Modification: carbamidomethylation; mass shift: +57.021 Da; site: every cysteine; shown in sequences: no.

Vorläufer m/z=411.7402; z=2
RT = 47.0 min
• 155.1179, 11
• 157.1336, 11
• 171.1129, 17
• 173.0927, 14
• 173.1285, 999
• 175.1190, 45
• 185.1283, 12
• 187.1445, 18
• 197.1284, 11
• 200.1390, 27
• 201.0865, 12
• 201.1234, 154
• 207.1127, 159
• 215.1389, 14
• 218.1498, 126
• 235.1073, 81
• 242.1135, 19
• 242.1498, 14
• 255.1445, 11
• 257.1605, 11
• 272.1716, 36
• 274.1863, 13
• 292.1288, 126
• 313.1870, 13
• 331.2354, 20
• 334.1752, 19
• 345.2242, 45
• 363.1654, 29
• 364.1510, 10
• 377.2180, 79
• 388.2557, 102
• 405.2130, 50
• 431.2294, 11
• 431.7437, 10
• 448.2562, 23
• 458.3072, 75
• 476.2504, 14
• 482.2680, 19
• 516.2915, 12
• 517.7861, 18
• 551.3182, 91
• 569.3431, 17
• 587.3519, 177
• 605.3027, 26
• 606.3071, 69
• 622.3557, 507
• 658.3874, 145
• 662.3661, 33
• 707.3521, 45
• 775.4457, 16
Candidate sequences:
#1 SIAYGIAK [0.99]
Modifications: none
Molecular formula: C38H63N9O11
Error: +1.4 ppm
Explained intensity: 63%
Backbone bonds with an ion: 5 of 7
Protein: Enoyl-[acyl-carrier-protein] reductase [NADH] FabI (fabI, O67505)
Neutral mass: 821.466 Da
Stretches of unproven order: S1-I2, A7-K8
Peak assignments:
| m/z | ion |
|---|---|
| 157.1336 | int(IA-CO) |
| 171.1129 | int(GI) |
| 173.1285 | a2 |
| 185.1283 | int(IA) |
| 200.1390 | y2-H2O |
| 201.1234 | b2 |
| 218.1498 | y2 |
| 242.1498 | int(GIA) |
| 292.1288 | int(AYG) |
| 331.2354 | y3 |
| 334.1752 | int(YGI) |
| 388.2557 | y4 |
| 405.2130 | int(IAYG) |
| 551.3182 | y5 |
| 622.3557 | y6 |
Likely also present: YAELAVR/2 at m/z 411.23, with y1 175.1190, b2 235.1073, y2 274.1863, y3 345.2242, b3 364.1510, y4 458.3072, y5 587.3519, y6 658.3874

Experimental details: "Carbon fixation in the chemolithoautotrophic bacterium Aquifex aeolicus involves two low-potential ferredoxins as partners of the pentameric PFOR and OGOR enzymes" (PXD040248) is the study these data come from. The specimen is from Aquifex aeolicus. Conditions of this sample: strain: VF5; material: cells; medium: SME mineral medium with H2/CO2 and thiosulfate; time: late exponential phase; extract: soluble fraction. Cleavage enzyme: trypsin. The mass spectrometer used was Q Exactive, with HCD as the fragmentation method.